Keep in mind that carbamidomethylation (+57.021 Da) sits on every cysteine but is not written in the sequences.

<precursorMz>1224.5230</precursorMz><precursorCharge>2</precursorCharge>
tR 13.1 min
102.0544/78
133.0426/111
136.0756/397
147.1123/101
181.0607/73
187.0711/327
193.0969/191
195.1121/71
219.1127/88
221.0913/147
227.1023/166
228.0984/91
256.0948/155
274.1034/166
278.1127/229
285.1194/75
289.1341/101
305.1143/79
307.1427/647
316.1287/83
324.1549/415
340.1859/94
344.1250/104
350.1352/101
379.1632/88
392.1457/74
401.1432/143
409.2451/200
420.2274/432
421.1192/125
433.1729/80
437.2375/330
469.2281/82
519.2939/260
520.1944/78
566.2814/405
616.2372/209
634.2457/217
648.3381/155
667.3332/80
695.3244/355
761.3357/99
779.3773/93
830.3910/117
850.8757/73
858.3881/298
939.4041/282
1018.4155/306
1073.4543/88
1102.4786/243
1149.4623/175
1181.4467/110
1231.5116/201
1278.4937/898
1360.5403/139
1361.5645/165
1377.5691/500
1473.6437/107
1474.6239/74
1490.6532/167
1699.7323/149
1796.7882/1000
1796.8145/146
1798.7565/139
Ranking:
#1 GYGESSAPPEIEEYCMEVLCK | 99%
Modified residues: only the fixed ones; Chemical formula: C104H158N24O38S3; Bonds covered: 14 of 20; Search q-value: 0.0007; Stretches of unproven order: G1-Y2, E4-A7, P9-E10, I11-E12
Assignments: E immonium (102.05), C(cam) immonium (133.04), Y immonium (136.08), y1 (147.11), a2 (193.10), b2 (221.09), int GES (274.10), b3 (278.11), y2-18 (289.13), y2 (307.14), int PPE (324.15), int PEI (340.19), int YGE (350.14), y3 (420.23), int CME (421.12), int PPEI (437.24), int PEIE (469.23), y4 (519.29), int PPEIE (566.28), b7-18 (634.25), y5 (648.34), int PPEIEE (695.32), int PEIEEY (761.34), y6 (779.38), y7 (939.40), y8 (1102.48), y9 (1231.51), y11 (1473.64), y13 (1699.73), y14 (1796.79)

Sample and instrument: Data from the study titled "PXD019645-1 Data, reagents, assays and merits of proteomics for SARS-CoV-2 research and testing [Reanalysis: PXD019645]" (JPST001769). The digest was prepared with trypsin. Instrument = Orbitrap Fusion Lumos.